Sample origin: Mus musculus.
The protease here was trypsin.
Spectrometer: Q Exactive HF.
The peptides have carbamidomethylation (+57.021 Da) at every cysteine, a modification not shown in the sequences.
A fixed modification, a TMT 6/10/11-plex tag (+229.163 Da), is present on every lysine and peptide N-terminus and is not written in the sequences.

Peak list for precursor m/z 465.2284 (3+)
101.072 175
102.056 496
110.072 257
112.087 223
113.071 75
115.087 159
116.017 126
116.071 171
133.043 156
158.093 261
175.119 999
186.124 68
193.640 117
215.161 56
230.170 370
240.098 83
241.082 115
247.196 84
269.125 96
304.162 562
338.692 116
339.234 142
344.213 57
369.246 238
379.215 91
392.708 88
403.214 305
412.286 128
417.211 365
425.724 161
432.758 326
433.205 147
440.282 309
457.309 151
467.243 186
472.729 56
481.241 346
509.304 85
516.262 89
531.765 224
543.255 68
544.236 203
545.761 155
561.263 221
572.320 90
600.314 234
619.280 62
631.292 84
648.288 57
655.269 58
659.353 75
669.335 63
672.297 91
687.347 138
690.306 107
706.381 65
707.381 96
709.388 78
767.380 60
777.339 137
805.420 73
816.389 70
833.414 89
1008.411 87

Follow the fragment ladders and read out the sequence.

The precursor is at m/z 465.2284, its charge is 3+, and its neutral mass is 1392.663 Da.

Series: y; read from: C-terminus; start: water plus a proton (19.018):
y1 175.119: +156.101 = R
y2 304.162: +129.043 = E
y3 433.205: +129.043 = E
y4 561.263: +128.058 = Q
y5 690.306: +129.043 = E
y6 777.339: +87.033 = S
y8 1008.411: +231.072 = a gap (could be A + C(+57.02), in either order)
Delta (MH+ - last y): 385.26 = R with the terminal +229.16

b ions: N-terminus first, starting mass one proton (1.007):
b2 457.309: +456.302 = a gap (could be A + R, or L/I + N, or Q + V, after taking off the terminal +229.16, in either order)
b? 833.414: +376.105 = a gap (residues unknown)

Joining the ladders at b 457.309 and y 1008.411: 71.04 = A
Joining the ladders at b 457.309 and y 777.339: 160.03 = C(+57.02)

Peptide: RACSEQEER | calculated mass: 1392.662 Da.

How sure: 0.99
Labelled peaks: 101.072 = Imm-Q | 102.056 = Imm-E | 112.087 = Imm-R-NH3 | 133.043 = Imm-C(cam) | 158.093 = y1-NH3 | 175.119 = y1 | 193.640 = b1++ | 230.170 = whole tag | 304.162 = y2 | 417.211 = b5++ | 433.205 = y3 | 440.282 = b2-NH3 | 457.309 = b2 | 472.729 = b6-NH3++ | 481.241 = b6++ | 543.255 = y4-H2O | 544.236 = y4-NH3 | 545.761 = b7++ | 561.263 = y4 | 600.314 = b3-NH3 | 672.297 = y5-H2O | 687.347 = b4-NH3 | 690.306 = y5 | 777.339 = y6 | 805.420 = a5 | 816.389 = b5-NH3 | 833.414 = b5 | 1008.411 = y8